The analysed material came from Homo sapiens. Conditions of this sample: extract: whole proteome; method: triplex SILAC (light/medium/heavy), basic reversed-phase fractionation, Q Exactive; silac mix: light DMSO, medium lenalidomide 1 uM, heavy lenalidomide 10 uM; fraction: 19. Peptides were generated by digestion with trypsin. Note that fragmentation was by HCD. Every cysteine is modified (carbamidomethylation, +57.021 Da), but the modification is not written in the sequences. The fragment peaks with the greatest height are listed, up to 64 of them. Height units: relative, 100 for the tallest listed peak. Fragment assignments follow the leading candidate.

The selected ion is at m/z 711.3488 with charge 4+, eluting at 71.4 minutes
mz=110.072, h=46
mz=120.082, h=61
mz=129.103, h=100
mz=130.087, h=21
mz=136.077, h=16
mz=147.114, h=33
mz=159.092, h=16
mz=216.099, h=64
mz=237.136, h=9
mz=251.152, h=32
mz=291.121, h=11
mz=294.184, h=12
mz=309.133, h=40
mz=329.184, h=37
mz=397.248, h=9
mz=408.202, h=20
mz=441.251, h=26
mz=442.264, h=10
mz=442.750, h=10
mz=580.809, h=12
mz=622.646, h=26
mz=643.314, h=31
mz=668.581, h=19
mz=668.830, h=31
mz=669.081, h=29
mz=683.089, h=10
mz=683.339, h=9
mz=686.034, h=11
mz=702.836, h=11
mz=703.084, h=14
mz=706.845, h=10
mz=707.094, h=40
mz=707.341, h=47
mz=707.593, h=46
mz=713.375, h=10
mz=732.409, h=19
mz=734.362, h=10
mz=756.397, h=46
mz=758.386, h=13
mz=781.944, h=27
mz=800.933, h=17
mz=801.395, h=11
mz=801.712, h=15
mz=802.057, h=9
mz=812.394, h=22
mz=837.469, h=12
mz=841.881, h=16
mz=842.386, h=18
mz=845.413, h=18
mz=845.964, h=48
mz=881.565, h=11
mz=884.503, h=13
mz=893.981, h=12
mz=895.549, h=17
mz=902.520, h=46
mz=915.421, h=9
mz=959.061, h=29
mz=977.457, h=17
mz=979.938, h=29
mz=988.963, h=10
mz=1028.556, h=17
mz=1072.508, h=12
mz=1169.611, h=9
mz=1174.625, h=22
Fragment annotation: 147.114 [y1 +K] | 294.184 [y2 +F] | 441.251 [y3 +F] | 643.314 [y5 +SD] | 756.397 [y6 +L] | 442.750 [y7(2+) +K] | 580.809 [y9(2+) +FE] | 622.646 [y15(3+)] | 1072.508 [y17(2+) +YD] | 812.394 [y19(3+) +YK] | 845.413 [y20(3+) +V] | 668.581 [y21(4+) +H] | 309.133 [b3 +NGH] | 408.202 [b4 +V] | 977.457 [b8] | 841.881 [b14(2+)] | 915.421 [b15(2+) +F] | 979.938 [b16(2+) +E] | 129.103 [y1-H2O] | 130.087 [y1-NH3] | 291.121 [b3-H2O] | 706.845 [parent-H2O(4+)] | 707.094 [parent-NH3(4+)] | 237.136 [int(HV)] | 110.072 [immonium H] | 120.082 [immonium F] | 136.077 [immonium Y] | 668.830 [y21(4+) M+1] | 669.081 [y21(4+) M+2] | 707.341 [parent-NH3(4+) M+1] | 707.593 [parent-NH3(4+) M+2] | 842.386 [b14(2+) M+1]
Proposed peptide: NGHVYKYDGFRESEFEKLSDFFK
Confidence in the match: 0.99
PTMs: none
Calculated monoisotopic mass: 2841.3398 Da
Error: +9.2 ppm
Species: Homo sapiens
Precursor neutral mass: 2841.366 Da
Order taken from the database: N1-G2, Y5-K6, Y7-D8, G9-E14, S19-D20